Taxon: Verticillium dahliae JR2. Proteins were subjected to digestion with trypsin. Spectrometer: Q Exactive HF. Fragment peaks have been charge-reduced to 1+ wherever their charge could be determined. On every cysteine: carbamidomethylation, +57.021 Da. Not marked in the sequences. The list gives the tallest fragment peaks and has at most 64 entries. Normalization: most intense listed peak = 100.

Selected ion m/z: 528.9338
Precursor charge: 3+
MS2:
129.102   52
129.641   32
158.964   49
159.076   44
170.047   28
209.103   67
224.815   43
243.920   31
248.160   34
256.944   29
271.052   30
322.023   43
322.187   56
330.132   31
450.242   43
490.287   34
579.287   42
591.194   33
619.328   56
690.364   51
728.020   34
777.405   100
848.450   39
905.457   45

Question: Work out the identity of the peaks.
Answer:
* 248.160 = y2 +TK
* 490.287 = y4 +EI
* 619.328 = y5 +E
* 690.364 = y6 +A
* 777.405 = y7 +S
* 905.457 = y9 +GA
* 209.103 = b2 +AH
* 322.187 = b3 +L
* 450.242 = b4 +Q
* 579.287 = b5 +E
* 129.102 = y1-H2O
* 159.076 = int TG

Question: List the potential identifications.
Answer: AHLQETGASAEEITK
ID confidence: 99%

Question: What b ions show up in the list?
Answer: b2, b3, b4 and b5.